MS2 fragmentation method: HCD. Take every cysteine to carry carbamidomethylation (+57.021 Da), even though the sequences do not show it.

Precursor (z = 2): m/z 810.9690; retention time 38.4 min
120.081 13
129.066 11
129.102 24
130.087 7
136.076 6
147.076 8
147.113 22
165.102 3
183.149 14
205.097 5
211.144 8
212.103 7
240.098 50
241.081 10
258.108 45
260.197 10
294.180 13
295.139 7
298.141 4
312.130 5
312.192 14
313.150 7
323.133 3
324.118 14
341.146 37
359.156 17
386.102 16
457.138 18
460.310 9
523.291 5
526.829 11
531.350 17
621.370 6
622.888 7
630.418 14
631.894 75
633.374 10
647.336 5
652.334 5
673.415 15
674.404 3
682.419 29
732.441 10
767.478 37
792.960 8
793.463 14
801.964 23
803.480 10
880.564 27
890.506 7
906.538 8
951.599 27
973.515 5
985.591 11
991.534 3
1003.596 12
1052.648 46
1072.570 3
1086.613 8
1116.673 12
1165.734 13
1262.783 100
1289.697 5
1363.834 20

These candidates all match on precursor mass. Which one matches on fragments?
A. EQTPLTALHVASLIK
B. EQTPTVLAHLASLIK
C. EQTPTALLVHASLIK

Answer A: EQTPLTALHVASLIK. Matching b and y ions: 17 for A, 11 for B and 13 for C.

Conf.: 99%
Marked peaks: 1262.78 -> y12, 631.89 -> y12^2, 240.10 -> b2-H2O, 1052.65 -> y10, 258.11 -> b2, 341.15 -> b3-H2O, 767.48 -> y7, 682.42 -> y13^2, 880.56 -> y8, 951.60 -> y9, 129.10 -> y1-H2O, 801.96 -> precursor-H2O^2, 147.11 -> y1, 1363.83 -> y13, 359.16 -> b3, 531.35 -> y5, 673.42 -> y13-H2O^2, 312.19 -> int TPL, 630.42 -> y6, 183.15 -> int PL-CO, 1165.73 -> y11, 294.18 -> int TPL-H2O, 526.83 -> y10^2, 633.37 -> int PLTALH, 241.08 -> b2-NH3, 260.20 -> y2, 460.31 -> y4, 211.14 -> int PL, 130.09 -> y1-NH3, 622.89 -> y12-H2O^2, 652.33 -> b6-H2O, 973.52 -> b9-H2O, 1072.57 -> b10-H2O